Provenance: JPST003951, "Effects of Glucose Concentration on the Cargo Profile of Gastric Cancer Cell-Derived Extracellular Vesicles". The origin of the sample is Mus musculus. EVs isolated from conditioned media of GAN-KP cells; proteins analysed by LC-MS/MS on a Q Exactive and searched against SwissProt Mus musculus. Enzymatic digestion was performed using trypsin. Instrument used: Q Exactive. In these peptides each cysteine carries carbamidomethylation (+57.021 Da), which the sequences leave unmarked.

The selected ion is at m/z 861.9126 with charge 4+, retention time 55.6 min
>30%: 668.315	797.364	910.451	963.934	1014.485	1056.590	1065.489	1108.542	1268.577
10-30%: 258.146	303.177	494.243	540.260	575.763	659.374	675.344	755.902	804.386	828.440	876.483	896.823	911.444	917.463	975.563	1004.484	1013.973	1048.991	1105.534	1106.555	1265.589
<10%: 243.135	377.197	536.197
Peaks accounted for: 377.197 -> y3 +AMR, 540.260 -> y4 +Y, 668.315 -> y5 +Q, 797.364 -> y6 +E, 910.451 -> y7 +L, 1108.542 -> y9 +PT, 1268.577 -> y10 +C, 963.934 -> y16++, 1048.991 -> y18++ +AV, 1105.534 -> y19++ +L, 675.344 -> b8, 804.386 -> b9 +E, 917.463 -> b10 +I, 1004.484 -> y17-H2O++, 243.135 -> internal EI, 258.146 -> internal AVS
Best candidate: VVYGGGAAEISCALAVSQEADKCPTLEQYAMR (fairly confident, 90%)
Modified residues: only the fixed ones
Elemental formula: C146H234N40O50S3
Calculated monoisotopic mass: 3443.6160 Da
Bond coverage: 13 of 31
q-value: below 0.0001
Protein: T-complex protein 1 subunit epsilon (Cct5, P80316)
Location: 418-449
Species: Mus musculus
Order not shown by the fragments: V1-A8, S11-A13, A15-V16, S17-K22, P24-T25, A30-R32